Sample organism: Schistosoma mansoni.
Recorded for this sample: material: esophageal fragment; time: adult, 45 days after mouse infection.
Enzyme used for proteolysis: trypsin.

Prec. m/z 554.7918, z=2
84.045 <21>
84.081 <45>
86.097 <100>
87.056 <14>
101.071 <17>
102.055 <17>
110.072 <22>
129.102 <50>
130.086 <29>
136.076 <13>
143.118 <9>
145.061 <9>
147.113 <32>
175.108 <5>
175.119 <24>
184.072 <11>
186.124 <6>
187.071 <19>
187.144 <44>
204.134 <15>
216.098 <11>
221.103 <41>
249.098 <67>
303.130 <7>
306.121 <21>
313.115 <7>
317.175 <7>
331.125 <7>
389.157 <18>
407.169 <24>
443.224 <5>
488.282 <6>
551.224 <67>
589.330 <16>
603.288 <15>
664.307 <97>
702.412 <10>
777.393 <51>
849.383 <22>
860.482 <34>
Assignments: y1 +K at 147.113, y4 +NNI at 488.282, y5 +T at 589.330, y6 +L at 702.412, y8 +GT at 860.482, b2 +(pyro)-QH at 249.098, b3 +G at 306.121, b4 +T at 407.169, b8 at 849.383, y1-18 at 129.102, y1-17 at 130.086, b4-18 at 389.157, b6-18 at 603.288, a1 at 84.045, a2 at 221.103, internal TN at 216.098, internal LTNN at 443.224, Imm-K-17 at 84.081, Imm-L/I at 86.097, Imm-N at 87.056, Imm-Q at 101.071, Imm-H at 110.072
Hits:
1. (pyro)-QHGTLTNNIK | near certain
Modified residues: cyclisation to pyroglutamate on the N-terminus
Mass error: +1.6 ppm
Explained intensity: 60%
Bonds covered: 7 of 9
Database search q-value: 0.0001